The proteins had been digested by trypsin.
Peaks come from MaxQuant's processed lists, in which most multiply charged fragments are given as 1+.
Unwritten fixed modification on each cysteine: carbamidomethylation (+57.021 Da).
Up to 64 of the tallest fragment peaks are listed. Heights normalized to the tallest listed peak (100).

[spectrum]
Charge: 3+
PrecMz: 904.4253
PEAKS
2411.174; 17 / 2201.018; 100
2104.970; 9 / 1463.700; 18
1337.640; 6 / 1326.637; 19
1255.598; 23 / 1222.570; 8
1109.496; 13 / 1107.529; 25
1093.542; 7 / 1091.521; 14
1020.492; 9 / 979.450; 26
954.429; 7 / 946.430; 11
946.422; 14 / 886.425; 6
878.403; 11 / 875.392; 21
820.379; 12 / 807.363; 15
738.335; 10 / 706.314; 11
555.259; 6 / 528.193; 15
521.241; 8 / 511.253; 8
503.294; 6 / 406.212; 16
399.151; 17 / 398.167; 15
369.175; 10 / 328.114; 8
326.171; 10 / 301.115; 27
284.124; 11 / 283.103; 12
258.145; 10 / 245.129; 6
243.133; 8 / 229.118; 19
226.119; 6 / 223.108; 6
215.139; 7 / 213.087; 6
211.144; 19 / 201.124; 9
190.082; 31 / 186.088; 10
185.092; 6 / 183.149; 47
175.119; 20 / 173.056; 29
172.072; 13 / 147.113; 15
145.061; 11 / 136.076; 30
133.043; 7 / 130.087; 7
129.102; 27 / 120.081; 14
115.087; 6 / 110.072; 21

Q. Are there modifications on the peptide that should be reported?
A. No, none to report.

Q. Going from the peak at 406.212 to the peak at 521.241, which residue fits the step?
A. For a gap of 115.029, the match is aspartate (D), with residue mass 115.027.

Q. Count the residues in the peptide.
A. Residues: 25.

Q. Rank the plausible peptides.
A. DGQPLPGEDEPLHAYITATNADCVK [99%]

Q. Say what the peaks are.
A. y1 +K = 147.113; y3 +CV = 406.212; y4 +D = 521.241; y6 +NA = 706.314; y7 +T = 807.363; y8 +A = 878.403; y9 +T = 979.450; y11 +YI = 1255.598; y12 +A = 1326.637; y13 +H = 1463.700; y20 = 2201.018; y22 +PL = 2411.174; b2 +DG = 173.056; b3 +Q = 301.115; b4 +P = 398.167; b5 +L = 511.253; y1-H2O = 129.102; y1-NH3 = 130.087; b3-H2O = 283.103; a2 = 145.061; int PL-CO = 183.149; int GQ = 186.088; int PL = 211.144; int IT = 215.139; int QP = 226.119; int PGE = 284.124; int PGED = 399.151; int PGEDE = 528.193; immonium H = 110.072; immonium C(cam) = 133.043; immonium Y = 136.076

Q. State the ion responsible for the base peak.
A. The ion observed at m/z 2201.018 is y20. It represents the last 20 residues (PGEDEPLHAYITATNADCVK), charge 1+.